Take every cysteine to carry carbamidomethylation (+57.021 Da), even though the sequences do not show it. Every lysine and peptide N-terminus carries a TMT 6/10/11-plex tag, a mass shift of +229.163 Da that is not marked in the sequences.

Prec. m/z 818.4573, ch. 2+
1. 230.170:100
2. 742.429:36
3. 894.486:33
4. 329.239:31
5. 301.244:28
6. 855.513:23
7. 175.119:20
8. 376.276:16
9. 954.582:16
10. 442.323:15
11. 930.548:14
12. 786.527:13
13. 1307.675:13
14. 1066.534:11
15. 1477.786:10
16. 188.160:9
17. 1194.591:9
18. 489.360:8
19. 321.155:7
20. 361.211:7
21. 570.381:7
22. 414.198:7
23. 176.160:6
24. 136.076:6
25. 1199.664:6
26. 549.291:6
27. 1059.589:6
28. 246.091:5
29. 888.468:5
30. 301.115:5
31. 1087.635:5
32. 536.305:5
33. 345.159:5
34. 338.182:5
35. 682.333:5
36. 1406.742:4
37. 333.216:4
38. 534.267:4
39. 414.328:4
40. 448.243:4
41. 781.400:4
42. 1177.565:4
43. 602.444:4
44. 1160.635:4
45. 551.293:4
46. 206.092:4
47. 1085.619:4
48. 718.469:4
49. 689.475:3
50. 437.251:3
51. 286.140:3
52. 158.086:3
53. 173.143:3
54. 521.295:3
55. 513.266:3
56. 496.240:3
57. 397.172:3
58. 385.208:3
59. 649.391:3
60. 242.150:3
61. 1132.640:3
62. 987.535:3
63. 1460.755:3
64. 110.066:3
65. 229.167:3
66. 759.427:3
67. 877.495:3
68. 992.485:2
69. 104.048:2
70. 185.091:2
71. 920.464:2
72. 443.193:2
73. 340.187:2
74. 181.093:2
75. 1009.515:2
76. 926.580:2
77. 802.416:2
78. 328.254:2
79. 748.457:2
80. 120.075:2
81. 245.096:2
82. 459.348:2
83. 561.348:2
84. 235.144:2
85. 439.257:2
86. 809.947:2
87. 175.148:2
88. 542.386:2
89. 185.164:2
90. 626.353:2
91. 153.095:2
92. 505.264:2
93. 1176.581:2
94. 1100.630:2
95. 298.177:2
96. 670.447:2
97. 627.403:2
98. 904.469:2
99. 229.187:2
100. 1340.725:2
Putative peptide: VLQGDLVMNVYR
Certainty: secure, 99%
Mods: only the fixed ones
Theoretical neutral mass: 1634.9017 Da
Error: -1.0 ppm
Intensity explained: 66%
Bond coverage: 11 of 11
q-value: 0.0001
Source protein: Fatty acid synthase (FASN, P49327)
Location: 1496-1507
Taxon: Homo sapiens
Neutral mass: 1634.900 Da
Annotated peaks: 136.076: Y immonium | 175.119: y1 | 230.170: whole tag | 242.150: internal LQ | 246.091: internal MN | 286.140: internal GDL | 301.115: internal QGD | 301.244: a1 | 321.155: y2-17 | 329.239: b1 | 338.182: y2 | 345.159: internal VMN | 385.208: internal GDLV | 414.198: internal LQGD | 414.328: a2 | 437.251: y3 | 442.323: b2 | 505.264: y8^2 | 534.267: y4-17 | 542.386: a3 | 551.293: y4 | 570.381: b3 | 627.403: b4 | 682.333: y5 | 742.429: b5 | 781.400: y6 | 809.947: parent-17^2 | 855.513: b6 | 894.486: y7 | 926.580: a7 | 954.582: b7 | 992.485: y8-17 | 1009.515: y8 | 1066.534: y9 | 1085.619: b8 | 1176.581: y10-18 | 1177.565: y10-17 | 1194.591: y10 | 1199.664: b9 | 1307.675: y11

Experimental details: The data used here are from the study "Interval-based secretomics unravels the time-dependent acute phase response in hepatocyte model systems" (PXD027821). The biological material was derived from Homo sapiens. Conditions of this sample: material: secretome (cell culture supernatant). The proteins underwent trypsin digestion. Spectrometer: Q Exactive.